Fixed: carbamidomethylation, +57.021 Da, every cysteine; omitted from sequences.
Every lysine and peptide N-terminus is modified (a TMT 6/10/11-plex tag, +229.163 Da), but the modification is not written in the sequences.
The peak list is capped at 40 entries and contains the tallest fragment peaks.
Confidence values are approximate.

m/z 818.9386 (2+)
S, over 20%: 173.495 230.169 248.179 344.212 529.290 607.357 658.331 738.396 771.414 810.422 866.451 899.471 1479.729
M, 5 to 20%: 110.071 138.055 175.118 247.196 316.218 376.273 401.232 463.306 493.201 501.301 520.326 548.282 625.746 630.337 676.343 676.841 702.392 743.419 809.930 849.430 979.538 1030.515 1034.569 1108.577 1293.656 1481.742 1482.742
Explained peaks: y1 at 376.27, y2 at 463.31, y3 at 520.33, y4 at 607.36, y5 at 738.40, y6 at 866.45, y7 at 979.54, y8 at 1108.58, y10 at 1293.66, b1 at 344.21, b2 at 401.23, b3 at 529.29, b4 at 658.33, b5 at 771.41, b6 at 899.47, b7 at 1030.52, y6-NH3 at 849.43, a1 at 316.22, a4 at 630.34, a5 at 743.42, parent-H2O²⁺ at 809.93, parent-NH3²⁺ at 810.42, whole tag at 230.17
Sequence: NGQEIQMSGSK
Estimated confidence: 99%
Alternative assignments: none
Mods: only the fixed ones; Precursor error: -1.8 ppm; Matched intensity: 65%; Cleavages seen: 10 of 10; Measured neutral mass: 1635.863 Da

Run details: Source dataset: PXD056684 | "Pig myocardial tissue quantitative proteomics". Organism: Sus scrofa domesticus. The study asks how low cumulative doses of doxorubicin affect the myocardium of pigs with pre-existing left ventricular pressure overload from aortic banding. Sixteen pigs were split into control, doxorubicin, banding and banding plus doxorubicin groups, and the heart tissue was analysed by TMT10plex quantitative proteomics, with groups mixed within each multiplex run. Experimental condition: strain: Large White; material: myocardial tissue. Peptides were generated by digestion with trypsin. Which instrument and fragmentation? Orbitrap Fusion and HCD.